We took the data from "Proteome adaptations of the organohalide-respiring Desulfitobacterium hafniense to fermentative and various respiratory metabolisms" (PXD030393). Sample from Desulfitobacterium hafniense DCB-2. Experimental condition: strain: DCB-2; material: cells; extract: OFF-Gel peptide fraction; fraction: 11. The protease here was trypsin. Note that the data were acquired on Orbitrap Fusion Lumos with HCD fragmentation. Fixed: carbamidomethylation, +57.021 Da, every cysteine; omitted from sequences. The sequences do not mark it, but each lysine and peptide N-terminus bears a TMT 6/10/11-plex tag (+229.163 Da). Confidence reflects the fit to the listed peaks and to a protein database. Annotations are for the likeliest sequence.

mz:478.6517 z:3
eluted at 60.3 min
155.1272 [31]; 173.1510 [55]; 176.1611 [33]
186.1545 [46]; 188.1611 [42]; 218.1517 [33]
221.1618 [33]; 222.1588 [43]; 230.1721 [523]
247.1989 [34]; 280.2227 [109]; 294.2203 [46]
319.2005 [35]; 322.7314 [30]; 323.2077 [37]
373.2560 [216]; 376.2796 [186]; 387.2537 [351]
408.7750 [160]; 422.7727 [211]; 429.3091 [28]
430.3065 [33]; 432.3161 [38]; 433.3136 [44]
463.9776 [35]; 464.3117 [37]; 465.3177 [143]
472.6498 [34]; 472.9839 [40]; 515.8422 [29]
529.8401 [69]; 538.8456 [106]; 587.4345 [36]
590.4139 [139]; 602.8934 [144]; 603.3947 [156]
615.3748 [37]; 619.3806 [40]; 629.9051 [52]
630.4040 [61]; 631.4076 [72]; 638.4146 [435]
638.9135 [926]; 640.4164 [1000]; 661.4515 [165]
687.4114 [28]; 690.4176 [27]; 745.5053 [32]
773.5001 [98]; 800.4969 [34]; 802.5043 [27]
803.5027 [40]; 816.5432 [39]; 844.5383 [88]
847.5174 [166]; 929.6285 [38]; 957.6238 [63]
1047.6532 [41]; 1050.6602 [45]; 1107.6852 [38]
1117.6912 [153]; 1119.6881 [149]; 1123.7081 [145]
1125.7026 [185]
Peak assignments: 230.1721: tag ion; 294.2203: b1^2; 322.7314: b2^2; 376.2796: y1; 387.2537: b3^2; 422.7727: b4^2; 472.6498: parent-H2O^3; 472.9839: parent-H2O^3 isotope; 529.8401: b6^2; 587.4345: b1; 590.4139: y3; 661.4515: y4; 745.5053: a3; 773.5001: b3; 816.5432: a4; 844.5383: b4; 847.5174: y6; 929.6285: a5; 957.6238: b5
ID: KGEALTK 0.98
Mods: only the fixed ones
Molecular formula: C56[13C]12H119N12[15N]3O17
Theoretical neutral mass: 1432.9222 Da
Source protein: Pyrimidine-nucleoside phosphorylase (Dhaf_3447, B8FPN3)
Species: Desulfitobacterium hafniense
Measured neutral mass: 1432.933 Da
Stretches of unproven order: none